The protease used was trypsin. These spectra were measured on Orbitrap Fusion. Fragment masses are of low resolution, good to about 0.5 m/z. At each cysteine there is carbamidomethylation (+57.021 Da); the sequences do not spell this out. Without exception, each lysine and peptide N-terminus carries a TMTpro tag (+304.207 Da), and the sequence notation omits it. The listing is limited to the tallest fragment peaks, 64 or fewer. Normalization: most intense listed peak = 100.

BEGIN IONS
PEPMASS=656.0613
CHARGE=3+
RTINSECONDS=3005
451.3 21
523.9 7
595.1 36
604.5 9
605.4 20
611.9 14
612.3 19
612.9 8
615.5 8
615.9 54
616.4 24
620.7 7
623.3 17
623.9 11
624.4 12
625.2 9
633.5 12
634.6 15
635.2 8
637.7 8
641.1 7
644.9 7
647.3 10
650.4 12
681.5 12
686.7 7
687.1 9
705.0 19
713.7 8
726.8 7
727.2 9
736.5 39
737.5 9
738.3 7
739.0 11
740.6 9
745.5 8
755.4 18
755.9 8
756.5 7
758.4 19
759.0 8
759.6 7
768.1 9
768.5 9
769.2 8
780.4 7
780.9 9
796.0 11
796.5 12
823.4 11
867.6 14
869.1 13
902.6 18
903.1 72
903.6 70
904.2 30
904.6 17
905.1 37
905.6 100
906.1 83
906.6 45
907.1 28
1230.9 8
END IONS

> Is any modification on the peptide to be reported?
No.

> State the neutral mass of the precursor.
1965.162 Da; that is (m/z − 1.00728) times 3.

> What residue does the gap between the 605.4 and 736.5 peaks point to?
The residue mass of methionine (M) is 131.0, which matches the gap of 131.1.

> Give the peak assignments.
y1: 451.3
y3^2+: 523.9
y5: 1230.9
y5^2+: 615.9
y6^2+: 681.5
y7^2+: 745.5
y8^2+: 796.0
b3: 605.4
b4: 736.5
b8^2+: 758.4
p-H2O^3+: 650.4
b4 M+1: 737.5

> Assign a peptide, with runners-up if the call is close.
ATQMPSYKK
Confidence in the match: 98%